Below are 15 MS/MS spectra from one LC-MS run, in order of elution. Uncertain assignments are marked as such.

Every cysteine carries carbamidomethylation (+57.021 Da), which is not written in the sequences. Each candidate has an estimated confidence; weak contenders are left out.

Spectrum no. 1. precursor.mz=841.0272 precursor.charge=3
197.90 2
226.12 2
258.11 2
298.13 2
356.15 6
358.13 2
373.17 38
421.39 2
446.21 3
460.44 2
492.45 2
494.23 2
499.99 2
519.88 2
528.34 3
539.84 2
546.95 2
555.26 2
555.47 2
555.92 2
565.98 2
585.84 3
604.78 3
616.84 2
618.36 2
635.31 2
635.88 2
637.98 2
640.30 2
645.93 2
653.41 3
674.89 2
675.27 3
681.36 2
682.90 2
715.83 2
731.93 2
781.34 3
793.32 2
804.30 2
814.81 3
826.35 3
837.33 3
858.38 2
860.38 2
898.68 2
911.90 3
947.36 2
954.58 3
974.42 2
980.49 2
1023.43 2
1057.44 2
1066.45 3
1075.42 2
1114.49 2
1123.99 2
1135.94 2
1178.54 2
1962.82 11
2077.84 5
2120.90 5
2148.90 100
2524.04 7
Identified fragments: 2148.90 (b22); 373.17 (y3); 1962.82 (b20); 356.15 (y3-NH3); 2120.90 (a22); 2077.84 (b21); 1066.45 (b22-NH3++); 446.21 (b4); 494.23 (b10++); 258.11 (y2-H2O); 1114.49 (b23-H2O++)
Sequence: AMKDAAAAQEASGKDDASEDDAPQE - toss-up

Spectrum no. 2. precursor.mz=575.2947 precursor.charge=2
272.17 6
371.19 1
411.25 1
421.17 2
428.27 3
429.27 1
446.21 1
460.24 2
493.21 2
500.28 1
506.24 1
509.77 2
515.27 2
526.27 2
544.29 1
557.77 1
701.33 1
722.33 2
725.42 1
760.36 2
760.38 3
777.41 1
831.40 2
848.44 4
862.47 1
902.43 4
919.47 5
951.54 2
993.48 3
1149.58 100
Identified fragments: 1149.58 (precursor); 272.17 (y2); 919.47 (y8); 848.44 (y7); 902.43 (y8-NH3); 428.27 (y3); 760.38 (y6-NH3); 831.40 (y7-NH3); 509.77 (y9++); 460.24 (y8++); 722.33 (b7); 421.17 (int(ASFD)); 526.27 (y4-NH3); 777.41 (y6); 506.24 (int(SFDR)); 411.25 (y3-NH3)
Sequence: MVAASFDRPR - near certain

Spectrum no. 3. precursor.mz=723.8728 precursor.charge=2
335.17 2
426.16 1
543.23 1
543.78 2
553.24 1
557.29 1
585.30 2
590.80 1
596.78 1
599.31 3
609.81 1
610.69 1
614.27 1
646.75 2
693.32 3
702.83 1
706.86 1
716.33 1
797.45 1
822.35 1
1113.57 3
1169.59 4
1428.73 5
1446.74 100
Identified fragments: 1446.74 (precursor); 1169.59 (b11); 693.32 (y7); 335.17 (y3); 585.30 (b11++)
Sequence: RQQIVEAATDGMK - very likely

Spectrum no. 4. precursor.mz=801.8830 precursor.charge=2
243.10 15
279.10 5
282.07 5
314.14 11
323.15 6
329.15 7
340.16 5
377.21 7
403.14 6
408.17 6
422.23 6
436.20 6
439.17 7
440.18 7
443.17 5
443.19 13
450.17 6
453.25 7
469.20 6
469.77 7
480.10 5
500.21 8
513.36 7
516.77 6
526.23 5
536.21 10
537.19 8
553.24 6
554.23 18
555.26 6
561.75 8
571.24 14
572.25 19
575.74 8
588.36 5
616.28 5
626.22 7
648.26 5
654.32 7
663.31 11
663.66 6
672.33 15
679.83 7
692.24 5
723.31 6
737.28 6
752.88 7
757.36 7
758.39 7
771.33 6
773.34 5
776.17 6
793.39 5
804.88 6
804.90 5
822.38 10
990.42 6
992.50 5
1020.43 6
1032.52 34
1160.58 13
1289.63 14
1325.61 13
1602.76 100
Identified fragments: 1602.76 (precursor); 1032.52 (y9); 554.23 (b6-NH3); 243.10 (b2); 672.33 (y13-NH3++); 571.24 (b6); 1289.63 (y12); 443.19 (b4); 1160.58 (y11); 314.14 (b3); 822.38 (y7); 500.21 (b5); 758.39 (y7-CH4SO); 553.24 (b6-H2O); 516.77 (y9++)
Sequence: NQAEGAPLSAQDVM[+15.9949]R - very likely

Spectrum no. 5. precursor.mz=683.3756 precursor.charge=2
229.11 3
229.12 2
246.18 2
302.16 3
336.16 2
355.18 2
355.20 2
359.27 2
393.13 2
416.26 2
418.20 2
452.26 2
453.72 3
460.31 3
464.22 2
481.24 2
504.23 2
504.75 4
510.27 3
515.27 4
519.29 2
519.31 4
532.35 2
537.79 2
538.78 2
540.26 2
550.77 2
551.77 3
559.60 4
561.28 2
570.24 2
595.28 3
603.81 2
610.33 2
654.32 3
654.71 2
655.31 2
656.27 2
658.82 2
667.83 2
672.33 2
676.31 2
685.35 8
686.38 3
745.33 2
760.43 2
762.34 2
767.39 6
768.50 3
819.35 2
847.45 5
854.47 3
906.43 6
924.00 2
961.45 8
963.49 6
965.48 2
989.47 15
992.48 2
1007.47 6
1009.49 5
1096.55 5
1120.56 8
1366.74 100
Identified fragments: 989.47 (b9-H2O); 1120.56 (b10); 1007.47 (b9); 906.43 (b8); 1096.55 (y10); 460.31 (y4); 654.32 (b6-H2O); 453.72 (b8++); 551.77 (b10-H2O++); 246.18 (y2); 540.26 (y10-NH3++); 418.20 (b7++); 610.33 (b11++); 359.27 (y3); 655.31 (b6-NH3); 672.33 (b6)
Sequence: IREDGTYATIVK - near certain

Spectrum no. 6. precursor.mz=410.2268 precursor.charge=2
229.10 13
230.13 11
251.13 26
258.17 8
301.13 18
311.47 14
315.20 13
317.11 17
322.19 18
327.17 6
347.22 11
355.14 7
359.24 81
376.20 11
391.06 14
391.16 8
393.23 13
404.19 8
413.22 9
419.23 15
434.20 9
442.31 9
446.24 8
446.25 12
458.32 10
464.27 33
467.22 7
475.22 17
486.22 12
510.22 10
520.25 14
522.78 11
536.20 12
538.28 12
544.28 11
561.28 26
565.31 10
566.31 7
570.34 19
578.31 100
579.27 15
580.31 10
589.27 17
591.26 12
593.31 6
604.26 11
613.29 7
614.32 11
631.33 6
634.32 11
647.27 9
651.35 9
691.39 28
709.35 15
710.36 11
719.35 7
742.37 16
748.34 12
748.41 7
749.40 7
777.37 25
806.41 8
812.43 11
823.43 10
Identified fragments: 578.31 (y5); 464.27 (y4); 691.39 (y6); 561.28 (y5-NH3); 393.23 (y3); 446.25 (y4-H2O); 376.20 (y3-NH3); 404.19 (int(NAFA)); 748.41 (y7)
Sequence: AGINAFAR - near certain

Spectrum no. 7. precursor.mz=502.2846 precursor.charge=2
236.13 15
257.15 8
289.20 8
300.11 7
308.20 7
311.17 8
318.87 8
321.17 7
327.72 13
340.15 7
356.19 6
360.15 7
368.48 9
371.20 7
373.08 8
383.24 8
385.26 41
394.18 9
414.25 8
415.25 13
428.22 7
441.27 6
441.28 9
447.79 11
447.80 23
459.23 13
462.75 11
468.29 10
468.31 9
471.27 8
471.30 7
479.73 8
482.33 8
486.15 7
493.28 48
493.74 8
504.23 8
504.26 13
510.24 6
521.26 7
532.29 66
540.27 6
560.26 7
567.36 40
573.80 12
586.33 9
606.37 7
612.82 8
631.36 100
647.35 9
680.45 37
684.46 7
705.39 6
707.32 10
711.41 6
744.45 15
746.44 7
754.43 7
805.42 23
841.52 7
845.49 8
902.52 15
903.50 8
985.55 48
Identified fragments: 631.36 (y5); 532.29 (y4); 493.28 (precursor-H2O++); 385.26 (y3); 567.36 (y5-CH4SO); 680.45 (y6-CH4SO); 902.52 (y8); 744.45 (y6); 845.49 (y7); 414.25 (y7-H2O++)
Sequence: TGTIVM[+15.9949]PIR - near certain

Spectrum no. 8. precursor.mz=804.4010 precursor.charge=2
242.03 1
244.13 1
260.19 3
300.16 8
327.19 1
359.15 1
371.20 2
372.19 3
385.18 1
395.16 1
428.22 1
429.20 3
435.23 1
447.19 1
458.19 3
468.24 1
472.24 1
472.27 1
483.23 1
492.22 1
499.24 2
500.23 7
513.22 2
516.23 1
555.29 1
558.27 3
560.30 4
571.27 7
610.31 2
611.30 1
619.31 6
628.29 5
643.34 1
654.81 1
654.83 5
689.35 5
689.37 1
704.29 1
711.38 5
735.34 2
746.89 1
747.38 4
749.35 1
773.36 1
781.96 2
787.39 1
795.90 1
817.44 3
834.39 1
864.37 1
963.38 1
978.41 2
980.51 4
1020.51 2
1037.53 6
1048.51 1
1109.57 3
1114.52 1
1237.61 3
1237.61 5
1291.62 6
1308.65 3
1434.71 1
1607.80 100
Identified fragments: 1607.80 (precursor); 300.16 (b3); 571.27 (b6); 500.23 (b5); 1291.62 (y12-NH3); 1037.53 (y9); 619.31 (y11++); 689.35 (y6); 628.29 (b7); 654.83 (y12++); 711.38 (y13++); 560.30 (y5); 980.51 (y8); 817.44 (y7); 1308.65 (y12); 1237.61 (y11); 260.19 (y2); 610.31 (y11-H2O++); 1020.51 (y9-NH3); 472.24 (a5); 795.90 (precursor-NH3++); 773.36 (b8-H2O); 516.23 (b10-NH3++); 746.89 (y14++); 1048.51 (b10)
Sequence: DALAEAGYKEGENLK - near certain

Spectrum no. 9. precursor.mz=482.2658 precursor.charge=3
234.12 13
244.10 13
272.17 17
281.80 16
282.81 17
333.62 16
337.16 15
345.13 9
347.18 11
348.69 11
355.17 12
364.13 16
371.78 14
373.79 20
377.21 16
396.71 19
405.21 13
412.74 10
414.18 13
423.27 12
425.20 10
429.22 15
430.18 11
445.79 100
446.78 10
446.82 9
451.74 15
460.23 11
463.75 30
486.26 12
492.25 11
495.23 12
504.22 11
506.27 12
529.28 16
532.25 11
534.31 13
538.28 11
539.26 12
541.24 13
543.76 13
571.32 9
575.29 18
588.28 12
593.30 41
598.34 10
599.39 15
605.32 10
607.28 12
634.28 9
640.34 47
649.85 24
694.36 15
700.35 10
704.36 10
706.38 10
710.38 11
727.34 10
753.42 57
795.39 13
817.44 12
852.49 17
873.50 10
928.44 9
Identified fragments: 753.42 (y6); 640.34 (y5); 593.30 (b5); 649.85 (b11++); 575.29 (b5-H2O); 852.49 (y7); 377.21 (y6++); 486.26 (y4-NH3); 492.25 (b4)
Sequence: KESFTVLHNELK - very likely

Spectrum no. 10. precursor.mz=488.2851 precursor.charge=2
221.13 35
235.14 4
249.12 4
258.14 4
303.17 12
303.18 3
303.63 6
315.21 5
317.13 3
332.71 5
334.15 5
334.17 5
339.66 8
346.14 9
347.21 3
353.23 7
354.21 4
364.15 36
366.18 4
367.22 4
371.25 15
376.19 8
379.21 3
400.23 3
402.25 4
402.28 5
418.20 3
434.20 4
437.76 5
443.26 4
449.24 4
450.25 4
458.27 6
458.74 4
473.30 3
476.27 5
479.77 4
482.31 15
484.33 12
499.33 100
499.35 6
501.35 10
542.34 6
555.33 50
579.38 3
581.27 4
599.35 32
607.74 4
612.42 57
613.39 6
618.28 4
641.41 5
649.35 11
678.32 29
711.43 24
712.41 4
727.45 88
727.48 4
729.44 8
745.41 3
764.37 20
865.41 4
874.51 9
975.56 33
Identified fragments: 499.33 (y4); 727.45 (y6); 612.42 (y5); 364.15 (b3); 221.13 (a2); 975.56 (precursor); 482.31 (y4-NH3); 346.14 (b3-H2O); 874.51 (y7); 376.19 (int(FDL)); 353.23 (int(PVR)); 402.28 (y3); 437.76 (y7++); 479.77 (precursor-NH3++); 249.12 (b2)
Sequence: TFDLPVRK - near certain

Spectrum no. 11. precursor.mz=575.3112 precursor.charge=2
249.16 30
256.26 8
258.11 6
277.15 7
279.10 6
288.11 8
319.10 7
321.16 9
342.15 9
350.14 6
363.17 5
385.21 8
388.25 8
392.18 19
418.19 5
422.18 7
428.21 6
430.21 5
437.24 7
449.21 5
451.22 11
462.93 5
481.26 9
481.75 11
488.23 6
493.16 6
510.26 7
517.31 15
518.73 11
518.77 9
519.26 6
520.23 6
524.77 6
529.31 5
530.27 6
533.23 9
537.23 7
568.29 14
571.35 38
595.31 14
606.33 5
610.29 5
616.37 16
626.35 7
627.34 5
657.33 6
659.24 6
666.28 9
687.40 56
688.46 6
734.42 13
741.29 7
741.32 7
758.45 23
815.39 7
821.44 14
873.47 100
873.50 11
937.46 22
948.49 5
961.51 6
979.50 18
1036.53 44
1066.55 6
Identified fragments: 873.47 (y8); 687.40 (y6); 1036.53 (y9); 249.16 (a2); 392.18 (b3); 616.37 (y5); 518.77 (y9++); 388.25 (y3); 510.26 (y9-NH3++); 277.15 (b2); 437.24 (y8++); 428.21 (int(AVEQ)); 279.10 (int(YD)); 258.11 (int(EQ)); 350.14 (int(YDA))
Sequence: IYDAAVEQIK - near certain

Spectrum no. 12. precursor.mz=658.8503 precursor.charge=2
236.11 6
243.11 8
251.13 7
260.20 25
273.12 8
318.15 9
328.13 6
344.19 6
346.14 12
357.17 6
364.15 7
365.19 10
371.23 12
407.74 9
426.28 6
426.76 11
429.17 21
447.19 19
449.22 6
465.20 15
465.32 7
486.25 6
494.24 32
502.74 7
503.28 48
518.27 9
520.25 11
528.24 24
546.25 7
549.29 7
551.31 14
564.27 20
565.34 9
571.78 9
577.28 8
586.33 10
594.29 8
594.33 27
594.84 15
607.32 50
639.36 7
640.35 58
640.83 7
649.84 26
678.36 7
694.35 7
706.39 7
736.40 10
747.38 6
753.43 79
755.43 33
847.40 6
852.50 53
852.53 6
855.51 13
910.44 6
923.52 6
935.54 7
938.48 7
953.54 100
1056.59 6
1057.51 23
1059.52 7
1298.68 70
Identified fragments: 953.54 (y8); 753.43 (y6); 640.35 (y5); 852.50 (y7); 503.28 (y4); 494.24 (int(LHNE)); 594.33 (y10++); 649.84 (precursor-H2O++); 260.20 (y2); 1057.51 (b9); 564.27 (b5); 447.19 (b4-H2O); 465.20 (b4); 371.23 (y3-H2O); 346.14 (b3-H2O); 426.76 (y7++); 520.25 (b9-H2O++); 736.40 (y6-NH3); 577.28 (b10-NH3++); 546.25 (b5-H2O); 935.54 (y8-H2O); 364.15 (b3); 910.44 (b8-H2O); 486.25 (y4-NH3)
Sequence: ESFTVLHNELK - near certain

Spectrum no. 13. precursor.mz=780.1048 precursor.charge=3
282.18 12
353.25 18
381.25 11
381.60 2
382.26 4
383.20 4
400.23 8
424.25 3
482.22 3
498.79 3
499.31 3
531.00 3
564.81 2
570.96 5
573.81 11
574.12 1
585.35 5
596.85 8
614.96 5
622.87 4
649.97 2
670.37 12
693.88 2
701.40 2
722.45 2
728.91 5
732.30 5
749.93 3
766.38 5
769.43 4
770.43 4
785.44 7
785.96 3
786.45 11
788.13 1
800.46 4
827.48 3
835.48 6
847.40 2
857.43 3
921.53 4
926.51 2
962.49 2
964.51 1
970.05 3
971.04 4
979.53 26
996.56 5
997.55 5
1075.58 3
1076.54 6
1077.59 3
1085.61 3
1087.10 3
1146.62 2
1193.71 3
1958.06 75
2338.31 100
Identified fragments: 2338.31 (precursor); 1958.06 (y18); 979.53 (y18++); 353.25 (a4); 670.37 (y6); 282.18 (b3); 381.25 (b4); 573.81 (b11++); 400.23 (y3); 596.85 (y11++); 785.44 (b15++); 996.56 (y9); 728.91 (b14++); 769.43 (y7); 971.04 (y18-NH3++); 383.20 (y3-NH3); 800.46 (b8-H2O); 498.79 (y9++); 970.05 (b19++); 1085.61 (y20++); 1146.62 (b11); 564.81 (b11-H2O++)
Sequence: APIVPSRPAEQPVNIVGNVPQR - very likely

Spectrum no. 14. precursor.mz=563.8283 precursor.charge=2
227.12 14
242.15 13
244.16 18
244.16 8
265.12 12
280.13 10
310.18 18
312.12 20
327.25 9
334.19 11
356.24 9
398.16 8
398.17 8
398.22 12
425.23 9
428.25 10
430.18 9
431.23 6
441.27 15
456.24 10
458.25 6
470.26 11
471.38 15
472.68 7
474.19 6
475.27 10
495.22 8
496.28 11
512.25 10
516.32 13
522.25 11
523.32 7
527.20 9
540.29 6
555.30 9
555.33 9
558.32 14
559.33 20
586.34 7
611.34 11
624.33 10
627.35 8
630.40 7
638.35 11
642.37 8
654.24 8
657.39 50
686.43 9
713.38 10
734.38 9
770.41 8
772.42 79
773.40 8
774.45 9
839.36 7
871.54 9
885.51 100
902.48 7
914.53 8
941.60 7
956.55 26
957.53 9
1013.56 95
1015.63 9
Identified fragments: 885.51 (y8); 1013.56 (y10); 772.42 (y7); 657.39 (y6); 956.55 (y9); 558.32 (y5); 242.15 (b3); 470.26 (b5); 770.41 (b8); 244.16 (y2)
Sequence: LGALDVNSLPK - near certain

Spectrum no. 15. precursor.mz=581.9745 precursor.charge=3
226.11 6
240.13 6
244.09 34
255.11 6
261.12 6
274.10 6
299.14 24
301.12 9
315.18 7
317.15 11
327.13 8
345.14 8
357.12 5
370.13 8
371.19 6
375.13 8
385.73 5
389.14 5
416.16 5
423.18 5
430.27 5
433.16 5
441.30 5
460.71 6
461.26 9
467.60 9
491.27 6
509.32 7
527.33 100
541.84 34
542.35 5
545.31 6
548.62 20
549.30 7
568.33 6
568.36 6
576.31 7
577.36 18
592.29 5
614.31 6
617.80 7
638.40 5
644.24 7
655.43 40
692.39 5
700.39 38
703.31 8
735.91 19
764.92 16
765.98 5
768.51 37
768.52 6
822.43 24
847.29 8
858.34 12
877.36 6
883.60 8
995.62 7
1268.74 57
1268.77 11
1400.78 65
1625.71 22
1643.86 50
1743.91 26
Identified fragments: 527.33 (y5); 1268.74 (y12); 655.43 (y6); 700.39 (y13++); 768.51 (y7); 541.84 (y10++); 244.09 (int(DGA)); 1743.91 (precursor); 735.91 (y14++); 577.36 (y11++); 317.15 (a4); 327.13 (b4-H2O); 345.14 (b4); 995.62 (y9); 576.31 (precursor-NH3+++); 644.24 (b7-H2O); 274.10 (b3); 441.30 (y8++); 430.27 (y4); 638.40 (y6-NH3)
Sequence: TDGAMDASNLLKPALAR - near certain

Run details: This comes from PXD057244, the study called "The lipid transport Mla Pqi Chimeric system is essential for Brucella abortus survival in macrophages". Sample from Brucella abortus. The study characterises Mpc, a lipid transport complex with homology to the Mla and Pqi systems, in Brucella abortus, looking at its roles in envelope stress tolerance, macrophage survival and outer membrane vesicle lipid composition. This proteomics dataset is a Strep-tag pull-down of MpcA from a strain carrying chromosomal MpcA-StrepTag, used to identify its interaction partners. Conditions of this sample: material: cell lysate; extract: Strep-tag affinity pull-down of MpcA (MagStrep XT beads). Proteins were digested with trypsin. Recorded on timsTOF Pro.